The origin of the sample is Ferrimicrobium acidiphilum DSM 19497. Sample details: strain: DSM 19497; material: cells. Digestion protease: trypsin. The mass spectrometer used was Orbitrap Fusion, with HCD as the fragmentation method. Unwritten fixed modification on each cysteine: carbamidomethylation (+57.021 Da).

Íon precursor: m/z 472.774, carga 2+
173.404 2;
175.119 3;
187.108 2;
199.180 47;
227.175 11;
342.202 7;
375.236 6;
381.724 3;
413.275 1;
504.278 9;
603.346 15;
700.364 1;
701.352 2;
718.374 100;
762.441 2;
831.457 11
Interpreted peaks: 175.119 y(1) +R, 375.236 y(3) +SL, 504.278 y(4) +Q[+0.9840], 603.346 y(5) +V, 718.374 y(6) +D, 831.457 y(7) +I, 227.175 b(2) +LI, 342.202 b(3) +D, 700.364 y(6)-H2O, 701.352 y(6)-NH3, 199.180 a(2)
Hits: {"LIDVQ[+0.9840]SLR": 0.99}
Modifications: deamidation on Q5
Formula: C41H73N11O14
Intensity explained: 96%
Cleavages seen: 6 of 7
Stretches of unproven order: S6-L7